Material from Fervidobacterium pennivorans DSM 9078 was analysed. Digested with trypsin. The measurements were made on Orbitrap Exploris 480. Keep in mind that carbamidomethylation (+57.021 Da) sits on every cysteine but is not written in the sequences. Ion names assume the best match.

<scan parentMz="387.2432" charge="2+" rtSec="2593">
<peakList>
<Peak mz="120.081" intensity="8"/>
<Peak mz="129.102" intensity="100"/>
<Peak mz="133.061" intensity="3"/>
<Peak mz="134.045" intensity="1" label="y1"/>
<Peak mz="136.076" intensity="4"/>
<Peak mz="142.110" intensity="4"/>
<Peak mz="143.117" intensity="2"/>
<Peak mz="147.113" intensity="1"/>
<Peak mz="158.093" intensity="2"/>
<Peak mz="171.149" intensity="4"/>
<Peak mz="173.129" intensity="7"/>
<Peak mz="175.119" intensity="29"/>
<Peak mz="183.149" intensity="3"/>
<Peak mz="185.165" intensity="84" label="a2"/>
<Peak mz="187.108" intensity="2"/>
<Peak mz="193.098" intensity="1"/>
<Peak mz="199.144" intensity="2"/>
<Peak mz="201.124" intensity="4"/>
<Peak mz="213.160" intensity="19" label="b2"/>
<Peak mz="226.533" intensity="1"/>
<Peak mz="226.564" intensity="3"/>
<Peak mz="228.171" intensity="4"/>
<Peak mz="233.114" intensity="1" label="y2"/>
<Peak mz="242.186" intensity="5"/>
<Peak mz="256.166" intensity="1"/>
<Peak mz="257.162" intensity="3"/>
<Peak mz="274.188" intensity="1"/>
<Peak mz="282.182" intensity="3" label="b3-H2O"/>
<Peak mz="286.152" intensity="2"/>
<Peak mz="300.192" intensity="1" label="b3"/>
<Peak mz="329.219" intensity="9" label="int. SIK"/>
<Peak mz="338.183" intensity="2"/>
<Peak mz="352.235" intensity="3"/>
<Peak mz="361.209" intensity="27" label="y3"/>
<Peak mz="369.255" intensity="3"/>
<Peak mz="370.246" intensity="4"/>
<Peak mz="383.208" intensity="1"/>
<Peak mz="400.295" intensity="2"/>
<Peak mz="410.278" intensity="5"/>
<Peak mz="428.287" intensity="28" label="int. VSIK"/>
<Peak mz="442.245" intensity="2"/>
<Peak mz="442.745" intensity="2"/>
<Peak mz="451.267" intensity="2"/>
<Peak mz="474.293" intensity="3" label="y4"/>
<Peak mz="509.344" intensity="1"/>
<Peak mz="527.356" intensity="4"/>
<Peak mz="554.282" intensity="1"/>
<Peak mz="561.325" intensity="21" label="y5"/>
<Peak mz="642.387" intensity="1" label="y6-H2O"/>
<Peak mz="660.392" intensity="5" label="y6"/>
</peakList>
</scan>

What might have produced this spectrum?
LVSIKVD
Est. probability: 99%

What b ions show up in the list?
b2 and b3.

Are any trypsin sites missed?
1 found, after K5.

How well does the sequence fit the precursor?
Using the theoretical m/z of 387.2420, one obtains an error of +3.1 ppm.